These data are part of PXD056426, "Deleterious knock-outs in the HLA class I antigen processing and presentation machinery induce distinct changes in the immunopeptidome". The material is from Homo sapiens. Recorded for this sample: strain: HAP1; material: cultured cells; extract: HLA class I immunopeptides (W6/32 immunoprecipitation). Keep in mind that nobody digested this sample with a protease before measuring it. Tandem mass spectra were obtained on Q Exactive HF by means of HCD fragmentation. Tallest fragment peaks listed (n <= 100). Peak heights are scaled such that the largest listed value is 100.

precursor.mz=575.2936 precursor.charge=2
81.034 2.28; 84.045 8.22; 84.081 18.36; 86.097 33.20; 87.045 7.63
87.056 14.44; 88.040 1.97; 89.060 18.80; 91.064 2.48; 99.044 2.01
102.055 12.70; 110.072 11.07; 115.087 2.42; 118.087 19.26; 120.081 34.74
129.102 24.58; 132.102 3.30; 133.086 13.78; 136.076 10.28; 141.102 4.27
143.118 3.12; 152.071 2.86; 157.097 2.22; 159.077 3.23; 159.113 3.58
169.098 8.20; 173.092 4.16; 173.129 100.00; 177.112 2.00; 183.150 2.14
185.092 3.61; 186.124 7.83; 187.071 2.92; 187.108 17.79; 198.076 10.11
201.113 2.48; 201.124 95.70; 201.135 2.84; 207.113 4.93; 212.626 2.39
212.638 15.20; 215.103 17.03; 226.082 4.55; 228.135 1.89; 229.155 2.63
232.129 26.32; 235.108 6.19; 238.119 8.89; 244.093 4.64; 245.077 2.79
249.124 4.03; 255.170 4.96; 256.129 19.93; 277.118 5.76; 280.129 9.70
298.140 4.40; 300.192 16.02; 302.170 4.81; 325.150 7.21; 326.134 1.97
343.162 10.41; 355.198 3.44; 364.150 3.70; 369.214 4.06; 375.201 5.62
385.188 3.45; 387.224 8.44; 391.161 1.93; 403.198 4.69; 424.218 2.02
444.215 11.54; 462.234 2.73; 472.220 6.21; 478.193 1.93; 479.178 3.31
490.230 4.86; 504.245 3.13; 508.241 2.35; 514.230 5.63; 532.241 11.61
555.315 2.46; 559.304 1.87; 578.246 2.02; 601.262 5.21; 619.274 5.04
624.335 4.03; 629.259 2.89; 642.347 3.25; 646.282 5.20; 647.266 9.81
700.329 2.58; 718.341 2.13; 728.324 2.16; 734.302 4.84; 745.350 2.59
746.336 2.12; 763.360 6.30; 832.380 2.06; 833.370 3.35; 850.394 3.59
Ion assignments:
m/z 118.087: y1
m/z 232.129: y2
m/z 508.241: y4
m/z 763.360: y7
m/z 850.394: y8
m/z 201.124: b2
m/z 300.192: b3
m/z 387.224: b4
m/z 555.315: b6
m/z 642.347: b7
m/z 215.103: y2-NH3
m/z 343.162: y3-H2O
m/z 490.230: y4-H2O
m/z 578.246: y5-NH3
m/z 745.350: y7-H2O
m/z 746.336: y7-NH3
m/z 832.380: y8-H2O
m/z 833.370: y8-NH3
m/z 369.214: b4-H2O
m/z 624.335: b7-H2O
m/z 173.129: a2
m/z 141.102: int PA-CO
m/z 157.097: int SP-CO
m/z 159.077: int AS
m/z 159.113: int VS-CO
m/z 169.098: int PA
m/z 185.092: int SP
m/z 187.108: int VS
m/z 207.113: int SF-CO
m/z 226.082: int EN-H2O
m/z 235.108: int SF
m/z 238.119: int SPA-H2O
m/z 244.093: int EN
m/z 249.124: int FE-CO
m/z 256.129: int SPA
m/z 277.118: int FE
m/z 355.198: int VSPA
m/z 364.150: int SFE
m/z 391.161: int FEN
m/z 403.198: int PASF
m/z 478.193: int SFEN
m/z 532.241: int PASFE
m/z 646.282: int PASFEN
m/z 84.045: imm(E-H2O)
m/z 86.097: imm(L/I)
m/z 87.056: imm(N)
m/z 102.055: imm(E)
m/z 120.081: imm(F)
Call: SLVSPASFENV (almost certain)
Calculated mass: 1148.5714 Da | Intensity explained: 66% | Observed mass: 1148.573 Da